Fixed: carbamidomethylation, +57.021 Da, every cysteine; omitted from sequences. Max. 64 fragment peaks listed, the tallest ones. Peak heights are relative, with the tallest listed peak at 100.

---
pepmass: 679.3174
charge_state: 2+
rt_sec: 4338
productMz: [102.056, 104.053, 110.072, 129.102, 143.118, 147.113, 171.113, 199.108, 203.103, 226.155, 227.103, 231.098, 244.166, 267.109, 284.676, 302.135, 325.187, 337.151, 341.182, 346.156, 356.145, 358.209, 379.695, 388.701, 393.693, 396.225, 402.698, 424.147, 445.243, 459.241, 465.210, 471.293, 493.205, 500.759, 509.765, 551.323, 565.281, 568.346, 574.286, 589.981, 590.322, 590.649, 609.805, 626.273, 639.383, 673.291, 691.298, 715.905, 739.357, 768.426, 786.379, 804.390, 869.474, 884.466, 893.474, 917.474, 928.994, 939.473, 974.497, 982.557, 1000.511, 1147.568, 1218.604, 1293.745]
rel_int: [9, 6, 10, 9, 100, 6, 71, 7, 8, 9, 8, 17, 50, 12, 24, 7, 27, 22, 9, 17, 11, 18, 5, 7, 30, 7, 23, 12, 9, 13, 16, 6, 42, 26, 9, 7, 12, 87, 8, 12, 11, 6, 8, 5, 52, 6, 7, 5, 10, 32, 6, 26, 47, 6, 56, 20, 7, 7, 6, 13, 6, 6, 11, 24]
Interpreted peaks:
  626.273 y4+
  739.357 y5+ +L
  939.473 y7+ +TV
  102.056 immonium E
  104.053 immonium M
Leading candidate: SAMETVLQYCR
Confidence in the match: probable, 90%
Theoretical neutral mass: 1356.6166 Da
Precursor mass error: +2.7 ppm
Matched intensity: 3%
Bonds covered: 3 of 10
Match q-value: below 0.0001
Order not shown by the fragments: S1-E4, T5-V6, Q8-R11

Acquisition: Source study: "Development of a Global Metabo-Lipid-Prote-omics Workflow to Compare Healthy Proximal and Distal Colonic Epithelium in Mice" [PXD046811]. Source organism: Mus musculus. Proximal and distal colonic epithelium of healthy wild-type mice were compared using a combined metabolomics, lipidomics and proteomics workflow. Each colon region was sampled from four mice in three biopsies each. The proteomics data are label-free. Sample conditions: genotype: wild type; health: healthy. The peptides result from digestion with trypsin. Mass spectrometer Q Exactive HF-X, fragmentation HCD.